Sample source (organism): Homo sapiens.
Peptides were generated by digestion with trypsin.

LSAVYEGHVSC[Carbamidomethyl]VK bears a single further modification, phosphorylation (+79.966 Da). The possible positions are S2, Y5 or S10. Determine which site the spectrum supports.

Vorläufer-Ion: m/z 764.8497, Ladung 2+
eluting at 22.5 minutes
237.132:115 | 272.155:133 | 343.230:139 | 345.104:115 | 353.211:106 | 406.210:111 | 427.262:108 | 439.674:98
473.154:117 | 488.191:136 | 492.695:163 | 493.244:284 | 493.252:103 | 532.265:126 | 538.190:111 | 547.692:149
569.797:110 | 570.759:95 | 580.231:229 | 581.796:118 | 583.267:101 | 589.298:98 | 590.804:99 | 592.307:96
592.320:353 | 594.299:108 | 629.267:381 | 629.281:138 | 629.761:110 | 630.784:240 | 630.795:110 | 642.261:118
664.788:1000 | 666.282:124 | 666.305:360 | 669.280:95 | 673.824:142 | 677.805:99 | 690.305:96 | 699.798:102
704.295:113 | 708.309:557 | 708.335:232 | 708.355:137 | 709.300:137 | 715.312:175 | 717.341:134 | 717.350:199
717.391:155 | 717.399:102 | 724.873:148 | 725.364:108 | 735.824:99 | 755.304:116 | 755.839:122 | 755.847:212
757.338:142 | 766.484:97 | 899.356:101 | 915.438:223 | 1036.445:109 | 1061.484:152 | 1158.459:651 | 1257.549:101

ion(s): y10++ at 629.267, y11++ at 664.788 and y9 at 1158.459 | fits: Y5 | does not fit: S2. Putting the modification on Y5 matches y4 at 493.244, y8 at 915.438 and b9 at 1036.445; putting it on S10 does not. With the modification at Y5, the peptide reads LSAVY[Phospho]EGHVSC[Carbamidomethyl]VK.

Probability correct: 0.99
Annotated peaks: 406.210 (y3), 493.244 (y4), 592.307 (y5), 629.267 (y10++), 642.261 (b11++), 664.788 (y11++), 699.798 (y12-NH3++), 708.309 (y12++), 755.839 (parent-H2O++), 915.438 (y8), 1036.445 (b9), 1158.459 (y9), 1257.549 (y10)